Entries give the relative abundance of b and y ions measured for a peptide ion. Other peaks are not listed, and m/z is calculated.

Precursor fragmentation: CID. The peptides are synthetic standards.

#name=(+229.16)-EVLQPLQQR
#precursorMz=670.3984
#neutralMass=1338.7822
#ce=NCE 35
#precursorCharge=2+
M/Z | rel_int | label
303.178 | 3 | y2
321.190 | 1 | y5^2+
359.213 | 45 | b1
431.236 | 5 | y3
458.281 | 43 | b2
544.320 | 3 | y4
571.365 | 47 | b3
641.373 | 70 | y5
699.424 | 100 | b4
769.432 | 25 | y6
796.477 | 4 | b5
882.516 | 47 | y7
909.561 | 25 | b6
981.584 | 44 | y8
1037.619 | 15 | b7
1165.678 | 14 | b8
//

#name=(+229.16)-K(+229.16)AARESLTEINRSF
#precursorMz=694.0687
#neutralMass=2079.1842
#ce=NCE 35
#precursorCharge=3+
M/Z | rel_int | label
253.118 | 5 | y2
294.218 | 5 | b1^2+
329.736 | 2 | b2^2+
365.255 | 2 | b3^2+
409.219 | 2 | y3
443.305 | 17 | b4^2+
507.827 | 14 | b5^2+
523.262 | 7 | y4
533.780 | 5 | y9^2+
551.343 | 10 | b6^2+
587.428 | 10 | b1
598.301 | 12 | y10^2+
607.885 | 10 | b7^2+
636.346 | 55 | y5
658.465 | 26 | b2
676.352 | 26 | y11^2+
711.870 | 2 | y12^2+
722.930 | 100 | b9^2+
729.502 | 5 | b3
747.389 | 12 | y13^2+
765.389 | 7 | y6
779.472 | 19 | b10^2+
836.493 | 67 | b11^2+
866.437 | 17 | y7
885.603 | 5 | b4
914.544 | 2 | b12^2+
958.060 | 5 | b13^2+
979.521 | 5 | y8
1066.553 | 12 | y9
1195.595 | 10 | y10
//

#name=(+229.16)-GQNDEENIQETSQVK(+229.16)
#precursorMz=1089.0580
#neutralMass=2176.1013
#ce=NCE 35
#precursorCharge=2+
M/Z | rel_int | label
376.276 | 28 | y1
415.250 | 5 | b2
475.344 | 21 | y2
529.293 | 11 | b3
603.403 | 11 | y3
644.320 | 100 | b4
690.435 | 28 | y4
702.880 | 2 | y10^2+
773.363 | 31 | b5
791.482 | 53 | y5
881.936 | 1 | y13^2+
902.405 | 51 | b6
920.525 | 41 | y6
945.966 | 4 | y14^2+
1016.448 | 52 | b7
1048.584 | 51 | y7
1129.532 | 46 | b8
1161.668 | 27 | y8
1257.591 | 37 | b9
1275.711 | 29 | y9
1386.633 | 43 | b10
1404.753 | 19 | y10
1487.681 | 15 | b11
1533.796 | 45 | y11
1574.713 | 5 | b12
1648.823 | 4 | y12
1702.772 | 15 | b13
1762.866 | 6 | y13
1801.840 | 25 | b14
//

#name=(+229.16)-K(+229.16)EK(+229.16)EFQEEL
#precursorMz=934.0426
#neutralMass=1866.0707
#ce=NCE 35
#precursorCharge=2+
M/Z | rel_int | label
587.428 | 13 | b1
601.889 | 24 | b4^2+
675.423 | 15 | b5^2+
716.471 | 13 | b2
739.453 | 32 | b6^2+
803.974 | 82 | b7^2+
868.495 | 100 | b8^2+
1073.729 | 2 | b3
1151.615 | 12 | y7
1202.771 | 3 | b4
1280.657 | 6 | y8
1349.840 | 3 | b5
//

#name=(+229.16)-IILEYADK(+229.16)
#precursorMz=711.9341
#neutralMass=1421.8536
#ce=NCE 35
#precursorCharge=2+
M/Z | rel_int | label
343.254 | 37 | b1
376.276 | 100 | y1
456.338 | 40 | b2
491.303 | 20 | y2
540.811 | 4 | y7^2+
562.340 | 21 | y3
569.422 | 30 | b3
698.465 | 50 | b4
725.403 | 48 | y4
854.446 | 38 | y5
861.528 | 16 | b5
932.565 | 13 | b6
967.530 | 47 | y6
1047.592 | 87 | b7
1080.614 | 56 | y7
//

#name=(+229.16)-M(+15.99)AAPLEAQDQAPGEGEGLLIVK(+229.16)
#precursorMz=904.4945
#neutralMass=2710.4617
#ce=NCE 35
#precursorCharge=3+
M/Z | rel_int | label
376.276 | 51 | y1
377.206 | 15 | b1
436.313 | 2 | y6^2+
448.243 | 6 | b2
475.344 | 44 | y2
519.280 | 18 | b3
529.345 | 5 | y8^2+
588.428 | 34 | y3
593.866 | 5 | y9^2+
616.333 | 4 | b4
622.377 | 5 | y10^2+
670.903 | 100 | y11^2+
701.512 | 38 | y4
706.422 | 31 | y12^2+
729.417 | 11 | b5
770.451 | 7 | y13^2+
814.596 | 13 | y5
827.964 | 13 | y14^2+
858.459 | 26 | b6
871.618 | 34 | y6
891.994 | 5 | y15^2+
927.512 | 5 | y16^2+
929.496 | 12 | b7
992.033 | 5 | y17^2+
1000.660 | 10 | y7
1048.575 | 6 | y18^2+
1057.555 | 29 | b8
1097.102 | 5 | y19^2+
1132.620 | 4 | y20^2+
1168.139 | 9 | y21^2+
1172.582 | 6 | b9
1186.724 | 6 | y9
1243.746 | 4 | y10
1300.641 | 19 | b10
1340.799 | 34 | y11
1371.678 | 62 | b11
1411.836 | 3 | y12
1654.794 | 12 | b14
//

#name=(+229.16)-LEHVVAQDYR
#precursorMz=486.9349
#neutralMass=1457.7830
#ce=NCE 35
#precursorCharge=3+
M/Z | rel_int | label
175.119 | 2 | y1
291.138 | 3 | y4^2+
305.182 | 23 | b3^2+
338.182 | 50 | y2
354.716 | 32 | b4^2+
404.250 | 11 | b5^2+
425.725 | 2 | y7^2+
439.768 | 12 | b6^2+
453.209 | 2 | y3
472.297 | 5 | b2
503.798 | 4 | b7^2+
561.311 | 100 | b8^2+
581.268 | 6 | y4
609.356 | 19 | b3
642.843 | 2 | b9^2+
652.305 | 22 | y5
708.424 | 5 | b4
751.373 | 19 | y6
807.493 | 3 | b5
850.442 | 2 | y7
//

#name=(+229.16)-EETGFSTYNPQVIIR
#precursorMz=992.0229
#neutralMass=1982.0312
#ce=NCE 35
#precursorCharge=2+
M/Z | rel_int | label
288.203 | 2 | y2
359.213 | 26 | b1
401.287 | 11 | y3
488.255 | 48 | b2
500.355 | 6 | y4
501.790 | 2 | y8^2+
552.314 | 3 | y9^2+
589.303 | 26 | b3
628.414 | 7 | y5
725.467 | 79 | y6
793.393 | 55 | b5
812.920 | 1 | y14^2+
839.510 | 40 | y7
880.425 | 29 | b6
981.473 | 6 | b7
1002.573 | 26 | y8
1103.621 | 30 | y9
1144.536 | 29 | b8
1190.653 | 58 | y10
1258.579 | 100 | b9
1337.721 | 21 | y11
1355.632 | 2 | b10
1394.743 | 45 | y12
1483.690 | 11 | b11
1495.790 | 53 | y13
1582.759 | 15 | b12
1624.833 | 29 | y14
1695.843 | 11 | b13
1808.927 | 22 | b14
//

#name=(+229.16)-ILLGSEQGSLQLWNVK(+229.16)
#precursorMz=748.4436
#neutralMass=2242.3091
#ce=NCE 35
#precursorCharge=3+
M/Z | rel_int | label
343.254 | 7 | b1
376.276 | 100 | y1
388.237 | 4 | y4^2+
444.779 | 4 | y5^2+
456.338 | 7 | b2
475.344 | 35 | y2
565.350 | 4 | y7^2+
569.422 | 9 | b3
589.387 | 61 | y3
626.444 | 4 | b4
637.377 | 4 | y9^2+
713.476 | 6 | b5
775.466 | 72 | y4
842.518 | 9 | b6
888.550 | 20 | y5
894.496 | 2 | y14^2+
951.038 | 4 | y15^2+
970.577 | 7 | b7
1016.609 | 13 | y6
1027.599 | 4 | b8
1114.631 | 9 | b9
1227.715 | 9 | b10
1355.773 | 7 | b11
1468.857 | 6 | b12
//

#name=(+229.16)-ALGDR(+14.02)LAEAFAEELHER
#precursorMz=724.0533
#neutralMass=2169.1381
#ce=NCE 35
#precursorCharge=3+
M/Z | rel_int | label
301.207 | 10 | b1
304.162 | 6 | y2
342.177 | 3 | y5^2+
378.732 | 13 | b5^2+
406.698 | 3 | y6^2+
414.291 | 13 | b2
435.274 | 6 | b6^2+
441.220 | 7 | y3
442.217 | 5 | y7^2+
470.793 | 4 | b7^2+
471.313 | 13 | b3
515.751 | 4 | y8^2+
535.314 | 41 | b8^2+
551.270 | 7 | y9^2+
554.305 | 31 | y4
570.832 | 15 | b9^2+
586.340 | 51 | b4
615.791 | 2 | y10^2+
644.367 | 27 | b10^2+
651.310 | 11 | y11^2+
679.885 | 39 | b11^2+
683.347 | 37 | y5
707.852 | 30 | y12^2+
744.406 | 41 | b12^2+
756.457 | 4 | b5
792.910 | 79 | y13^2+
808.928 | 100 | b13^2+
812.390 | 17 | y6
850.424 | 1 | y14^2+
865.470 | 46 | b14^2+
869.541 | 4 | b6
878.934 | 10 | y15^2+
883.427 | 28 | y7
933.999 | 15 | b15^2+
935.476 | 42 | y16^2+
940.578 | 5 | b7
998.521 | 50 | b16^2+
1030.495 | 15 | y8
1069.620 | 4 | b8
1101.532 | 24 | y9
1140.657 | 3 | b9
1230.575 | 5 | y10
1287.726 | 2 | b10
1301.612 | 4 | y11
1414.696 | 5 | y12
1487.806 | 1 | b12
1616.848 | 1 | b13
1729.932 | 4 | b14
//

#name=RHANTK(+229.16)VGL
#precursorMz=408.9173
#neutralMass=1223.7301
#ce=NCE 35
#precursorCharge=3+
M/Z | rel_int | label
132.102 | 3 | y1
189.123 | 9 | y2
240.127 | 4 | b4^2+
288.192 | 14 | y3
290.651 | 5 | b5^2+
294.167 | 3 | b2
365.204 | 99 | b3
373.752 | 4 | y5^2+
466.292 | 3 | y7^2+
469.280 | 100 | b6^2+
479.247 | 1 | b4
518.814 | 62 | b7^2+
547.325 | 26 | b8^2+
645.450 | 3 | y4
//